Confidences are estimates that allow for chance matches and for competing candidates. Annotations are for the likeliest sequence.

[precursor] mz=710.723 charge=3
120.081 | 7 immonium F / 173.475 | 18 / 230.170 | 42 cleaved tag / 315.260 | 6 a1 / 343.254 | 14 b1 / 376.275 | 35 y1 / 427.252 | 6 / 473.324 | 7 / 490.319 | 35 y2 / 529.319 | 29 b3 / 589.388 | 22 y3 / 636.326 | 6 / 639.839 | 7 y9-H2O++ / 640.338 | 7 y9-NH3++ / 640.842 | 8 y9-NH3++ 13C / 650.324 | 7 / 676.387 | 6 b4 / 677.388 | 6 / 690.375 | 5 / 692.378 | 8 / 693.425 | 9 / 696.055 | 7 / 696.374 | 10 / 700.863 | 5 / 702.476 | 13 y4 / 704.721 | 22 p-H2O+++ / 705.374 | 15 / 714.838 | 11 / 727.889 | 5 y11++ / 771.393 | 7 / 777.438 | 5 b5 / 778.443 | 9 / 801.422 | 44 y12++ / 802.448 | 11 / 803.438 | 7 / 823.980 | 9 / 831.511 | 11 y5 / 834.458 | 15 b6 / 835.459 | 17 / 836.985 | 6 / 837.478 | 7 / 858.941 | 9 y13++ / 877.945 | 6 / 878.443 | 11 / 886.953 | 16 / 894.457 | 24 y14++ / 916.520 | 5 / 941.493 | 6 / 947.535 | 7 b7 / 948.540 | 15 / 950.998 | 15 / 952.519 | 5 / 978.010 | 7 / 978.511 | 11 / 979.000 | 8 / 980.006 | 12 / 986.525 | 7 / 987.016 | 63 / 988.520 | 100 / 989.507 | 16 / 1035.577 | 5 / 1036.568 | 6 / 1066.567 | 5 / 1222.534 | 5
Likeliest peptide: [TMT6plex]-LADFTGLSNEELVNK[TMT6plex] and a sodium ion in place of a proton (+21.982 Da), position not fixed by the fragments [0.90]
Protein match: Uncharacterized protein (CHLRE_06g259850v5, A8HXM1); Residues: 35-49; Species: Chlamydomonas reinhardtii; Measured neutral mass: 2129.147 Da

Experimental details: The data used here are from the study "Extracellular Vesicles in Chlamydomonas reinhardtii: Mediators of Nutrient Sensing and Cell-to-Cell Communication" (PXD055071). This sample is of Chlamydomonas reinhardtii origin. The study examines extracellular vesicles released by the green microalga Chlamydomonas reinhardtii at different growth stages and under nitrogen depletion. EV proteomes were compared across logarithmic growth, nitrogen depletion and plateau (stationary) stage cultures, each in triplicate. The sample: material: extracellular vesicles from culture medium. Proteolysis: trypsin. Spectra from Orbitrap Fusion, fragmentation method HCD.